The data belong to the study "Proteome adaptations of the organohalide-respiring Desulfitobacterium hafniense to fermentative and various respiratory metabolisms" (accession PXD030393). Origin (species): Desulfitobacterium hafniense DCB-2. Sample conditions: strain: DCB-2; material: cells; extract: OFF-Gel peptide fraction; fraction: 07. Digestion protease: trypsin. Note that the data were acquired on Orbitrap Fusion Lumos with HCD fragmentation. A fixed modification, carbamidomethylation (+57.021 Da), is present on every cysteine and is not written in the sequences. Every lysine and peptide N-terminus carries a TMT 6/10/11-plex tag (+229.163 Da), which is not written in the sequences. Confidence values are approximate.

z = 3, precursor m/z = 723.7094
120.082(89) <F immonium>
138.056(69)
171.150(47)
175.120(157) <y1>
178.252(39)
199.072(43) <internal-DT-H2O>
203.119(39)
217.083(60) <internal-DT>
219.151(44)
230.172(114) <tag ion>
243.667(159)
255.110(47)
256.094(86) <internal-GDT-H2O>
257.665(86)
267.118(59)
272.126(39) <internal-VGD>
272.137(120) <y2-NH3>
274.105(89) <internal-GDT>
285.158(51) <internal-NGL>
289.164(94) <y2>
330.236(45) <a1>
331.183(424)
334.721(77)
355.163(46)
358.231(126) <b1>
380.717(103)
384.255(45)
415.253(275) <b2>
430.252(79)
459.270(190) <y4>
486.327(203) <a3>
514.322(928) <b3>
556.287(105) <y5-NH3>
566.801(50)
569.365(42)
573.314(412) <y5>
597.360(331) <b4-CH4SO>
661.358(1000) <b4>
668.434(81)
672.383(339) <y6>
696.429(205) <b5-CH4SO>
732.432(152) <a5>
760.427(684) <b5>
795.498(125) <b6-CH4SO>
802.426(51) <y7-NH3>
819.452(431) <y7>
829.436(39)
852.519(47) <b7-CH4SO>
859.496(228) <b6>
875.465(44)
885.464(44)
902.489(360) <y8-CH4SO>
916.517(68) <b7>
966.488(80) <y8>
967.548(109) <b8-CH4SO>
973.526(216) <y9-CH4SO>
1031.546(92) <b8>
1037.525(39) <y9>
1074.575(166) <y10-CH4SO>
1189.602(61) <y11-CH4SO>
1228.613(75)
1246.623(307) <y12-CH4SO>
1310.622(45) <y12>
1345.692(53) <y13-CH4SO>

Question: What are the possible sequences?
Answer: QGVM[Oxidation]VVGDTAM[Oxidation]FVNGLNR
Conf.: very strong, 99%

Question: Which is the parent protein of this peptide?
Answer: Electron-transferring-flavoprotein dehydrogenase (Dhaf_2774, B8FX79), residues 295 to 312.

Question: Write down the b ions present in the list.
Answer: b1, b2, b3, b4, b5, b6, b7 and b8.

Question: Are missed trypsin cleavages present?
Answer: None present.

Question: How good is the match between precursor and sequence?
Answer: A theoretical m/z of 723.7046 puts the error at +6.6 ppm.